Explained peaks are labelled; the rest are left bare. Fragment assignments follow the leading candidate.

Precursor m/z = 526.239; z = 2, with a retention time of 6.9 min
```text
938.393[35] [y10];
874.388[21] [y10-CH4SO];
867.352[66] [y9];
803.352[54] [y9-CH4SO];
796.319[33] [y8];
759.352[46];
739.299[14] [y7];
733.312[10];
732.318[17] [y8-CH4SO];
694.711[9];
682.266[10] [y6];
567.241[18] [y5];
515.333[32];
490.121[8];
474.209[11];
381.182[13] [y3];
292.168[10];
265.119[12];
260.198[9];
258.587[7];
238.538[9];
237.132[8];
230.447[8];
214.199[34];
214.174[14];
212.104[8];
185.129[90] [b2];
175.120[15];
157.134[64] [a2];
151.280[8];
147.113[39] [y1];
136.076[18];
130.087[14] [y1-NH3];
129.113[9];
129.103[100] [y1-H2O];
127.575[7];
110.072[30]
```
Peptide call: IAAGGDGESM[Oxidation]K (high, 99%)
Molecular formula: C41H70N12O18S
Bonds covered: 8 of 10
From protein: Integrin alpha-1 isoform X1 (itga1, A0A8M9QKV2)
Protein positions: 618-628
Protein's organism: Danio rerio
Observed mass: 1050.463 Da
Order not shown by the fragments: G7-E8, S9-M10

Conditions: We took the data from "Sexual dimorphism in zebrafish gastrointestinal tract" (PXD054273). Organism of origin: Danio rerio. Conditions of this sample: material: gastrointestinal tract. Digestion was done with trypsin. Fragment spectra were generated by HCD and measured on Q Exactive HF.